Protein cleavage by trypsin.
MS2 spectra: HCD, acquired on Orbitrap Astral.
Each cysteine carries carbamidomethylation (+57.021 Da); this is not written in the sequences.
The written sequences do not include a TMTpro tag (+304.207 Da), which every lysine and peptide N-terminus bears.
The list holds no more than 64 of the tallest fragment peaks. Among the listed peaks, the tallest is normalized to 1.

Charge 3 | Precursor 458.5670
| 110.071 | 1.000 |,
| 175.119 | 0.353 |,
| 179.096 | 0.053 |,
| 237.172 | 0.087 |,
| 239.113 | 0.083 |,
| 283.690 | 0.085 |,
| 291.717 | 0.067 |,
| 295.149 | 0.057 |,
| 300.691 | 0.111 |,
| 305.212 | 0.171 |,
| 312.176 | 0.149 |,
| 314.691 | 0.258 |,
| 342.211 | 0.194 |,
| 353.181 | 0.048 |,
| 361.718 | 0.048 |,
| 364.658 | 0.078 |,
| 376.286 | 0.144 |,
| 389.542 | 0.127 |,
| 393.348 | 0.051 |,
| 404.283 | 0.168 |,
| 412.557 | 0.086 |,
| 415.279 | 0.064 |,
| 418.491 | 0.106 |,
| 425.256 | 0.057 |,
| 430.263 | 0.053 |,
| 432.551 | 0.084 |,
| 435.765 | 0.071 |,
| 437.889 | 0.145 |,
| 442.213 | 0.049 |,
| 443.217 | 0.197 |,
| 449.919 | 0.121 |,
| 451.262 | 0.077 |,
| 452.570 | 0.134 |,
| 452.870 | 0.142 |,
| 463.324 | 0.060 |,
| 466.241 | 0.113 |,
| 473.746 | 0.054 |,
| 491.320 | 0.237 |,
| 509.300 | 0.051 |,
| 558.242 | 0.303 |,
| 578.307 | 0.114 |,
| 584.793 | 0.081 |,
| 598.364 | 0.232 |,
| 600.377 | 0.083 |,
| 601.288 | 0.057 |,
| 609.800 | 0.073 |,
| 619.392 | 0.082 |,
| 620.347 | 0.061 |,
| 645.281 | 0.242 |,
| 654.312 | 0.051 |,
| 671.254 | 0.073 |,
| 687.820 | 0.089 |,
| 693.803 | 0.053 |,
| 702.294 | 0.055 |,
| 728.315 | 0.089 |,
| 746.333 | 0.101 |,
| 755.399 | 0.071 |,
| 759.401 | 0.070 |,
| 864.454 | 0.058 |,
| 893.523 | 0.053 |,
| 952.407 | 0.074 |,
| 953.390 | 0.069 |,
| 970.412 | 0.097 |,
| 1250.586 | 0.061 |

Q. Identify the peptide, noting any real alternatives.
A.
1. VSHTSDMHR - very high, 99%

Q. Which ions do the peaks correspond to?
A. 110.07 (imm. H), 175.12 (y(1)), 239.11 (int(HT)), 295.15 (y(2)-NH3), 305.21 (whole tag), 312.18 (y(2)), 314.69 (b(3)++), 364.66 (y(6)-H2O++), 376.29 (a(1)), 404.28 (b(1)), 443.22 (y(3)), 452.57 (precursor-H2O+++), 463.32 (a(2)), 466.24 (b(6)++), 491.32 (b(2)), 558.24 (y(4)), 600.38 (a(3)), 645.28 (y(5)), 728.32 (y(6)-H2O), 746.33 (y(6)), 952.41 (y(8)-H2O), 953.39 (y(8)-NH3), 970.41 (y(8))

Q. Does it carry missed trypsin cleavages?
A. No.

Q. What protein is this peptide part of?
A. Adenylyl cyclase-associated protein 1 (CAP1, Q01518), residues 21 to 29.

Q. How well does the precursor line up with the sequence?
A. With a calculated m/z of 458.5687, the error comes to -3.7 ppm.